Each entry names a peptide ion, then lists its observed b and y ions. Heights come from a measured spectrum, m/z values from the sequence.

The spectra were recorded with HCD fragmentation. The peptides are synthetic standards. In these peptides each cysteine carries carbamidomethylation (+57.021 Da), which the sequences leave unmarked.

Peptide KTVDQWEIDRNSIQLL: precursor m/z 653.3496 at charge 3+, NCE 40
132.10 / 100 <y1>
230.15 / 17 <b2>
245.19 / 75 <y2>
329.22 / 16 <b3>
373.24 / 4 <y3>
379.70 / 3 <b6++>
444.25 / 37 <b4>
572.30 / 18 <b5>
636.32 / 8 <b10++>
693.34 / 24 <b11++>
736.86 / 51 <b12++>
758.38 / 15 <b6>
793.40 / 19 <b13++>
857.43 / 12 <b14++>
887.43 / 14 <b7>
958.53 / 5 <y8>
1000.51 / 4 <b8>
1071.62 / 6 <y9>
1115.54 / 10 <b9>
1271.64 / 5 <b10>

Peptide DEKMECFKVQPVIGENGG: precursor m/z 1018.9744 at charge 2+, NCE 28
133.06 / 2 <y2>
245.08 / 4 <b2>
247.10 / 28 <y3>
373.17 / 8 <b3>
376.15 / 3 <y4>
433.17 / 31 <y5>
504.21 / 19 <b4>
546.25 / 50 <y6>
633.25 / 18 <b5>
645.32 / 3 <y7>
648.29 / 7 <b10++>
696.82 / 4 <b11++>
742.37 / 100 <y8>
746.35 / 23 <b12++>
793.29 / 11 <b6>
802.89 / 31 <b13++>
831.40 / 8 <b14++>
870.43 / 20 <y9>
895.93 / 27 <b15++>
896.94 / 13 <y16++>
940.35 / 15 <b7>
952.95 / 29 <b16++>
961.46 / 19 <y17++>
969.50 / 4 <y10>
981.46 / 13 <b17++>
1068.45 / 19 <b8>
1097.59 / 10 <y11>
1167.52 / 30 <b9>
1244.66 / 6 <y12>
1295.58 / 61 <b10>
1404.69 / 6 <y13>
1604.78 / 4 <b13>

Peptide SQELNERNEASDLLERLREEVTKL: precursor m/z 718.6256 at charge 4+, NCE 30
132.10 / 6 <y1>
216.10 / 39 <b2>
260.20 / 2 <y2>
345.14 / 12 <b3>
361.24 / 1 <y3>
381.90 / 1 <y9+++>
458.22 / 1 <b4>
460.31 / 1 <y4>
462.61 / 1 <y11+++>
486.23 / 1 <b8++>
500.30 / 5 <y12+++>
550.75 / 1 <b9++>
572.27 / 1 <b5>
572.35 / 2 <y9++>
586.27 / 1 <b10++>
589.36 / 1 <y5>
591.34 / 1 <y15+++>
672.36 / 1 <y17+++>
724.40 / 3 <y18+++>
749.95 / 7 <y12++>
761.72 / 2 <b19+++>
767.41 / 5 <y19+++>
804.73 / 1 <b20+++>
805.43 / 19 <y20+++>
807.46 / 1 <y13++>
843.12 / 38 <y21+++>
850.98 / 4 <y14++>
871.44 / 4 <b22+++>
886.13 / 100 <y22+++>
914.13 / 11 <b23+++>
928.82 / 3 <y23+++>
951.02 / 1 <y16++>
1008.04 / 1 <y17++>
1373.59 / 1 <b12>

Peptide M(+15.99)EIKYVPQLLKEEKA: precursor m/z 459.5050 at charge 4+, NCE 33
218.15 / 9 <y2>
277.09 / 10 <b2>
347.19 / 7 <y3>
352.54 / 24 <y9+++>
390.17 / 15 <b3>
415.75 / 7 <y7++>
476.24 / 6 <y4>
479.78 / 4 <y8++>
518.26 / 8 <b4>
520.31 / 3 <y13+++>
528.31 / 100 <y9++>
577.84 / 3 <y10++>
604.33 / 14 <y5>
616.34 / 5 <b10++>
681.33 / 14 <b5>
717.41 / 11 <y6>
723.42 / 3 <y12++>
830.50 / 19 <y7>
958.56 / 5 <y8>
1055.61 / 3 <y9>

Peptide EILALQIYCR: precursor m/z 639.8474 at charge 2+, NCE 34
175.12 / 16 <y1>
243.13 / 60 <b2>
335.15 / 13 <y2>
356.22 / 20 <b3>
370.18 / 1 <y5++>
426.72 / 3 <y6++>
427.26 / 16 <b4>
498.21 / 39 <y3>
540.34 / 2 <b5>
611.30 / 56 <y4>
668.40 / 1 <b6>
739.36 / 92 <y5>
852.44 / 93 <y6>
923.48 / 100 <y7>
1036.56 / 77 <y8>